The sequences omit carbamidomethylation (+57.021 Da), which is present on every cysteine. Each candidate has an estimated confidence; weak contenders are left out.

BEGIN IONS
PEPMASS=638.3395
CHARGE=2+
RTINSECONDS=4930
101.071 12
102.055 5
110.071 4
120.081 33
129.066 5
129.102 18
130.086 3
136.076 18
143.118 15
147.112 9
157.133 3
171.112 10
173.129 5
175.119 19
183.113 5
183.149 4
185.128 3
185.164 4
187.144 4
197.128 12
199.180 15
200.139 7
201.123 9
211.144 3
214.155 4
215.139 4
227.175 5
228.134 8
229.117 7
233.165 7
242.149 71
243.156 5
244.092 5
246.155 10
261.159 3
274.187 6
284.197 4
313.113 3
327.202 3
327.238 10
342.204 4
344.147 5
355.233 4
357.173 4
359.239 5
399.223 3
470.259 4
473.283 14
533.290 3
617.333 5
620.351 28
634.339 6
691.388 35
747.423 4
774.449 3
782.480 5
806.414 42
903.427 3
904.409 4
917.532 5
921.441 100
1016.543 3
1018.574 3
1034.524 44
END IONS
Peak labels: y1 +R = 175.119, y2 +A = 246.155, y3 +L = 359.239, y4 +N = 473.283, y5 +F = 620.351, y6 +A = 691.388, y7 +D = 806.414, y8 +D = 921.441, y9 +L = 1034.524, b2 +AG = 129.066, b3 +L = 242.149, b4 +L = 355.233, b5 +D = 470.259, y8-H2O = 903.427, y8-NH3 = 904.409, a2 = 101.071, a3 = 214.155, a4 = 327.238, internal GL-CO = 143.118, internal LA-CO = 157.133, internal GL = 171.112, internal LA = 185.128, internal LL-CO = 199.180, internal NL-CO = 200.139, internal LD-CO = 201.123, internal LL = 227.175, internal NL = 228.134, internal LD = 229.117, internal GLL = 284.197, internal LLD = 342.204, internal LDD = 344.147, internal GLLD = 399.223, Imm-F = 120.081
Likeliest peptide: AGLLDDAFNLAR - 0.99
Chemical formula: C56H90N16O18; Calculated monoisotopic mass: 1274.6619 Da; Precursor error: +2.0 ppm; Bonds covered: 10 of 11; Species: Nasonia vitripennis

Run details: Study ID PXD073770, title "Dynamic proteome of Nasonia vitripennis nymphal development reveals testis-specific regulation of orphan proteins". Species: Nasonia vitripennis. Proteins were proteolysed with trypsin. The measurements were made on Q Exactive HF.